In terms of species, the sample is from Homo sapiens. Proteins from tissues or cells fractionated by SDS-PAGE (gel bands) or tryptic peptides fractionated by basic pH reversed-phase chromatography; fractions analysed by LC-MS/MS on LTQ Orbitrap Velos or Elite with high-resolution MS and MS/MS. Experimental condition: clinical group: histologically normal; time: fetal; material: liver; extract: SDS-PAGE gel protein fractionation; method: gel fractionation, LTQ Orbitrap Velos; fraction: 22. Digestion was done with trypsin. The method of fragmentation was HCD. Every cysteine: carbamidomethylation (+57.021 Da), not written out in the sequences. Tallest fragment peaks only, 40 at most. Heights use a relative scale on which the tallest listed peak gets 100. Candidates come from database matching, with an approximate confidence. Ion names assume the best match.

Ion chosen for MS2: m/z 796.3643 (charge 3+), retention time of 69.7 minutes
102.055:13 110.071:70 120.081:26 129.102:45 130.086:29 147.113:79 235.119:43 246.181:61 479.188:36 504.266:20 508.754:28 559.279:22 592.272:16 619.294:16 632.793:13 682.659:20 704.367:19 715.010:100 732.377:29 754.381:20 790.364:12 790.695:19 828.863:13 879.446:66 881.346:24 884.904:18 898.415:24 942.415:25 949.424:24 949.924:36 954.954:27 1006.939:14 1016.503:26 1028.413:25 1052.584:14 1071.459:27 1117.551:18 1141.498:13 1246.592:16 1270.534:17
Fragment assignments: 147.113 -> y_1 +K | 246.181 -> y_2 +V | 504.266 -> y_4 +EE | 619.294 -> y_5 +D | 732.377 -> y_6 +L | 879.446 -> y_7 +F | 1016.503 -> y_8 +H | 508.754 -> y_8++ | 1117.551 -> y_9 +T | 559.279 -> y_9++ | 1246.592 -> y_10 +E | 881.346 -> b_7 | 1028.413 -> b_8 +F | 1141.498 -> b_9 +L | 1270.534 -> b_10 +E | 884.904 -> b_14++ | 942.415 -> b_15++ +D | 1006.939 -> b_16++ +E | 1071.459 -> b_17++ +E | 129.102 -> y_1-H2O | 130.086 -> y_1-NH3 | 790.364 -> prec-H2O+++ | 790.695 -> prec-NH3+++ | 235.119 -> PH internal | 102.055 -> imm. E | 110.071 -> imm. H | 120.081 -> imm. F
Proposed peptides:
  (+42.01)-TDPHLCDFLETHFLDEEVK [99%]
Calculated monoisotopic mass: 2386.0787 Da | Precursor mass error: -3.2 ppm | Source protein: Ferritin light chain (FTL, P02792) | Residues: 122-140 | Order not fixed by the main ion series: T1-D7